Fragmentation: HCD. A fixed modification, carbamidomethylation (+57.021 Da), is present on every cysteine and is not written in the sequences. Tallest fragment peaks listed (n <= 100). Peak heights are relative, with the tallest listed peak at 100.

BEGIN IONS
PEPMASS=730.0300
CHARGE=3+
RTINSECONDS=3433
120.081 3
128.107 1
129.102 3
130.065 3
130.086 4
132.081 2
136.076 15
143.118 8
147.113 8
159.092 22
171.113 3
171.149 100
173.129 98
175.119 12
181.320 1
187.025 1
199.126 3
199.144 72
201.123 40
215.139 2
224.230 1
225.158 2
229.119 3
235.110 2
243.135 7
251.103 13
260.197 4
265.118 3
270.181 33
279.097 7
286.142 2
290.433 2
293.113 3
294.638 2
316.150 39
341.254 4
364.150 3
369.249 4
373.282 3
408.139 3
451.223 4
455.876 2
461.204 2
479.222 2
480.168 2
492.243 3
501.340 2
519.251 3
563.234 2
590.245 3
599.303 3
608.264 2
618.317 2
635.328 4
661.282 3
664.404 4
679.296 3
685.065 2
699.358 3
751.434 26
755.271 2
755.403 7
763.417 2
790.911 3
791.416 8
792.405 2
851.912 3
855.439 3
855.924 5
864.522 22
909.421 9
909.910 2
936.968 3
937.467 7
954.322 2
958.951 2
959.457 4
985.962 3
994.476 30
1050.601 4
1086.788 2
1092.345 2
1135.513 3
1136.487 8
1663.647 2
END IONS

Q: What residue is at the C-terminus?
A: Arginine, symbol R.

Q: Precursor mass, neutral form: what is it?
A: 2187.068 Da, i.e. (m/z − 1.00728) × 3.

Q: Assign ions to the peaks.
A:
| m/z | ion |
|---|---|
| 175.119 | y1 |
| 519.251 | y5 |
| 618.317 | y6 |
| 599.303 | y10^2+ |
| 755.403 | y13^2+ |
| 790.911 | y14^2+ |
| 855.439 | y15^2+ |
| 936.968 | y16^2+ |
| 994.476 | y17^2+ |
| 201.123 | b2 |
| 316.150 | b3 |
| 479.222 | b4 |
| 608.264 | b5 |
| 679.296 | b6 |
| 985.962 | y17-NH3^2+ |
| 461.204 | b4-H2O |
| 590.245 | b5-H2O |
| 661.282 | b6-H2O |
| 173.129 | a2 |
| 364.150 | internal YEA |
| 408.139 | internal DYE |
| 120.081 | imm(F) |
| 136.076 | imm(Y) |
| 937.467 | y16^2+ M+1 |

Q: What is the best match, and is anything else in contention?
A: SLDYEALQAFEFRVGATDR - 99%

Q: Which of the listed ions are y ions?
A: y1, y5, y6, y10, y13, y14, y15, y16 and y17.

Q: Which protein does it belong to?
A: Protocadherin beta-15 (PCDHB15, Q9Y5E8), residues 518 to 536 (shared; other genes: 5).

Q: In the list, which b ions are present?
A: b2, b3, b4, b5 and b6.

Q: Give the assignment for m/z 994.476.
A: m/z 994.476 represents y17^2+, namely the last 17 residues (DYEALQAFEFRVGATDR), charge 2+.